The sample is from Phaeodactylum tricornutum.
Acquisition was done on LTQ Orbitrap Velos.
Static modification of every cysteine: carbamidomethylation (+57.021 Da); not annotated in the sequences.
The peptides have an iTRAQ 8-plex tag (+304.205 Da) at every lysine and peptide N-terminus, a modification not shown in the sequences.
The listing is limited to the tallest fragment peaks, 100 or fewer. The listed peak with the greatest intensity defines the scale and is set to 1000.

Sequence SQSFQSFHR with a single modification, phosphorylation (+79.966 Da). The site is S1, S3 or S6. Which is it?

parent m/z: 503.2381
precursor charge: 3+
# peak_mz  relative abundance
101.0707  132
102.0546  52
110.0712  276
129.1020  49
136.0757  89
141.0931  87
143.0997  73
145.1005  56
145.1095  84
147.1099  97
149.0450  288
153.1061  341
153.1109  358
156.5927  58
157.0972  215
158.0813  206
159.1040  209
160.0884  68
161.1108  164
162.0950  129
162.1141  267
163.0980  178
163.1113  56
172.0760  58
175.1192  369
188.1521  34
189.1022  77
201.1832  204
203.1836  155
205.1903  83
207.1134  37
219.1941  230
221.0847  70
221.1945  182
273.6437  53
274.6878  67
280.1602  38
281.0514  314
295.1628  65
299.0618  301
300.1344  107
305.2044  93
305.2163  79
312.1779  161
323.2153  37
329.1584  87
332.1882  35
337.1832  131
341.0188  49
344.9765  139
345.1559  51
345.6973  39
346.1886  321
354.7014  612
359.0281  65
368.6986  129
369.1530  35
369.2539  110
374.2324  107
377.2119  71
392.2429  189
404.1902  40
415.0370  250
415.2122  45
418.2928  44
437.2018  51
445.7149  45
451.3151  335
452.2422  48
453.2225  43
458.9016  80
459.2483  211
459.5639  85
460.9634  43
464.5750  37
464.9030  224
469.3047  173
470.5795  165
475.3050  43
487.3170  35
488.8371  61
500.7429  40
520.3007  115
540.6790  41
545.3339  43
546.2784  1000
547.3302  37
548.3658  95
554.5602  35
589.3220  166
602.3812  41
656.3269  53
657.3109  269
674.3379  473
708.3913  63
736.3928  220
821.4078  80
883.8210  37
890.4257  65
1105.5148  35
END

Result: site S3, SQS(ph)FQSFHR. Agreement with b1 at 392.2429 and b2 at 520.3007 is found for S3 but not for S1. Judged by y4 at 546.2784, y5 at 674.3379 and y6 at 821.4078, the fit is to S3 and not to S6.

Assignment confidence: very strong, 99%
Peak identities:
mz,ion
546.2784,y4
674.3379,y5
175.1192,y1
110.0712,imm. H
657.3109,y5-NH3
736.3928,b4-H3PO4
459.2483,y3
392.2429,b1
589.3220,b3-H3PO4
470.5795,precursor-H3PO4^3+
312.1779,y2
101.0707,imm. Q
520.3007,b2
329.1584,y5-NH3^2+
821.4078,y6
305.2163,tag ion
890.4257,y7-H3PO4
156.5927,y2^2+
273.6437,y4^2+
656.3269,y5-H2O
445.7149,y7-H3PO4^2+